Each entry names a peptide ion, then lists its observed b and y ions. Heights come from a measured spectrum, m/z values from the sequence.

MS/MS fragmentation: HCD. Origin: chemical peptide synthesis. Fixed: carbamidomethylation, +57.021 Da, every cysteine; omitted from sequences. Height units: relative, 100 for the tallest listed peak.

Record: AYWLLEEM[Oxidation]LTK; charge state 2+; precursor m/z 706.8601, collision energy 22
147.113,16.0 y1; 235.108,23.0 b2; 248.160,17.0 y2; 361.245,7.0 y3
421.187,78.0 b3; 508.280,11.0 y4; 534.271,49.0 b4; 589.810,89.0 y9 2+
637.323,25.0 y5; 647.355,25.0 b5; 671.342,5.0 y10 2+; 766.365,74.0 y6
776.398,9.0 b6; 879.449,100.0 y7; 905.440,4.0 b7; 992.533,53.0 y8
1052.476,5.0 b8; 1165.560,5.0 b9; 1178.613,28.0 y9; 1266.608,6.0 b10

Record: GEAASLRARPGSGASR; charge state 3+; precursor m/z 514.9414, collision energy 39
175.119,35.3 y1; 187.071,100.0 b2; 258.108,50.0 b3; 316.162,11.8 y7 2+
329.146,2.9 b4; 390.210,8.8 y4; 394.212,5.9 y8 2+; 429.731,20.6 y9 2+
456.754,23.5 b9 2+; 477.242,8.8 y5; 505.281,8.8 b10 2+; 534.263,11.8 y6
605.818,5.9 b13 2+; 607.839,8.8 y12 2+; 631.316,82.4 y7; 641.337,8.8 b14 2+
643.358,8.8 y13 2+; 678.876,11.8 y14 2+; 684.853,14.7 b15 2+; 685.363,11.8 b7

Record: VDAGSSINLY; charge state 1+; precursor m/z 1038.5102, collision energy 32
182.081,7.0 y1; 215.103,61.4 b2; 286.140,50.9 b3; 295.165,29.8 y2
343.161,79.0 b4; 409.208,28.1 y3; 430.193,57.9 b5; 517.225,71.9 b6
522.292,8.8 y4; 630.309,64.9 b7; 744.352,86.0 b8; 857.436,100.0 b9

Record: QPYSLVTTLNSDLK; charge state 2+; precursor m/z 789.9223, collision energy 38
147.113,88.1 y1; 226.119,6.8 b2; 260.197,94.9 y2; 375.224,28.8 y3
389.182,13.6 b3; 462.256,52.5 y4; 576.299,64.4 y5; 689.383,33.9 y6
790.430,59.3 y7; 891.478,100.0 y8; 990.547,54.2 y9; 1103.631,16.9 y10
1190.663,16.9 y11; 1353.726,8.5 y12

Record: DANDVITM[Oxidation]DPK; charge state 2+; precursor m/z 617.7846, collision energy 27
147.113,2.0 y1; 187.071,17.0 b2; 244.166,28.0 y2; 301.114,10.0 b3
359.193,5.0 y3; 416.141,39.0 b4; 506.228,8.0 y4; 515.210,21.0 b5
524.753,5.0 y9 2+; 607.276,56.0 y5; 628.294,5.0 b6; 720.360,100.0 y6
729.341,1.0 b7; 819.428,29.0 y7; 934.455,21.0 y8; 1048.498,9.0 y9

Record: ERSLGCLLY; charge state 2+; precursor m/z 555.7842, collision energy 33
182.081,42.0 y1; 286.151,3.0 b2; 295.165,16.0 y2; 352.163,9.0 b6 2+
373.183,1.0 b3; 408.705,4.0 b7 2+; 486.267,3.0 b4; 543.289,7.0 b5
703.319,56.0 b6; 816.403,100.0 b7; 929.487,41.0 b8